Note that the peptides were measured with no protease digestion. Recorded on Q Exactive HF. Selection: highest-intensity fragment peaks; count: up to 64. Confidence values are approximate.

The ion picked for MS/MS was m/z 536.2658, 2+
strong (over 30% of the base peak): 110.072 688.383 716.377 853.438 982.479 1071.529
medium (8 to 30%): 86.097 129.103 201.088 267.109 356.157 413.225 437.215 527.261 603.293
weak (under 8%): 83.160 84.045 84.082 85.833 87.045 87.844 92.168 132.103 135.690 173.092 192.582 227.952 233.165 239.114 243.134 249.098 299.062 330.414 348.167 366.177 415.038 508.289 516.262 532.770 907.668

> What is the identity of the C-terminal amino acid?
Alanine (A)

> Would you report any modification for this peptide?
No modification to report.

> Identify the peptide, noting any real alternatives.
REVMSLHEA, probability 99%

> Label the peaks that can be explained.
b6 (716.38); immonium H (110.07); p (1071.53); b7 (853.44); b8 (982.48); a6 (688.38); internal HE (267.11); y3 (356.16); y2-H2O (201.09); immonium L/I (86.10); b5 (603.29); p-H2O^2 (527.26); internal HE-H2O (249.10); b4 (516.26); internal HE-CO (239.11); immonium E-H2O (84.05)

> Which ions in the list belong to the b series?
b4, b5, b6, b7 and b8.

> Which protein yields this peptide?
Epiplakin (EPPK1, P58107), residues 1908 to 1916.

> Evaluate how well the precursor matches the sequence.
The calculated m/z comes out at 536.2662, for an error of -0.8 ppm.